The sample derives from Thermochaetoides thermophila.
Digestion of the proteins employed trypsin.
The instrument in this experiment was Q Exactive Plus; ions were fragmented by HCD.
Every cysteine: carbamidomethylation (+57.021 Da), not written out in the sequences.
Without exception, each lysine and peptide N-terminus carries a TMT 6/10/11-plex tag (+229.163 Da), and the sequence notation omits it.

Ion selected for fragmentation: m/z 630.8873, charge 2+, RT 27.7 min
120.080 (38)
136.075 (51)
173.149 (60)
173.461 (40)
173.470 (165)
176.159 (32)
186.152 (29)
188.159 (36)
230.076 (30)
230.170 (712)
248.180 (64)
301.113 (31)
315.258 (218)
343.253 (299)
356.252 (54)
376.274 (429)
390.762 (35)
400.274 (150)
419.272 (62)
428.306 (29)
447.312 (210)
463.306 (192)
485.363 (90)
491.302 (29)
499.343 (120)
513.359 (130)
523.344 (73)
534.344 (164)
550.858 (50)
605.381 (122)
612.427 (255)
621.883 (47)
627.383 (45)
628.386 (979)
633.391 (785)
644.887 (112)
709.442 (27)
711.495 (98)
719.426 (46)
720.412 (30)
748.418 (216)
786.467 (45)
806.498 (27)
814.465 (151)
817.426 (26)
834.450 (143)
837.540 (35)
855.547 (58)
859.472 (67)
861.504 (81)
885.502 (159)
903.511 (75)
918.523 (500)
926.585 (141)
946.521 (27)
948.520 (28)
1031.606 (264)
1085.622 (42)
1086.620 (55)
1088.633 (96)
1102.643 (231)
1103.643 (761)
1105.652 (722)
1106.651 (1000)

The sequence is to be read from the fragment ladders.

The precursor has m/z 630.8873 and charge 2+, which gives a neutral mass of 1259.760 Da.

Reading the y ions from the C-terminus, with water plus a proton (19.018) as the start:
y1 376.274: +357.256 = K(+229.16)
y2 447.312: +71.038 = A
y3 633.391: +186.079 = W
y4 748.418: +115.027 = D
y5 861.504: +113.086 = L/I
y6 918.523: +57.019 = G
Last y ion to whole peptide (MH+): 342.24 = L/I with the terminal +229.16

The b series is read from the N-terminus and starts from a proton (1.007):
b1 343.253: +342.246 = L/I with the terminal +229.16
b2 400.274: +57.021 = G
b3 513.359: +113.085 = L/I
b4 628.386: +115.027 = D
b5 814.465: +186.079 = W
b6 885.502: +71.037 = A
From: last b ion; to: whole peptide (MH+ - H2O); difference: 357.25 = K(+229.16)

The matched peptide is LGLDWAK, calculated mass 1259.764 Da. Caveat: nothing in these steps tells L from I.

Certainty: firm
Annotated peaks: y1 (376.274), y2 (447.312), y3 (633.391), y4 (748.418), y5 (861.504), y6 (918.523), b1 (343.253), b2 (400.274), b3 (513.359), b4 (628.386), b5 (814.465), b6 (885.502), a1 (315.258), a3 (485.363), a5 (786.467), precursor-H2O^2+ (621.883), cleaved tag (230.170)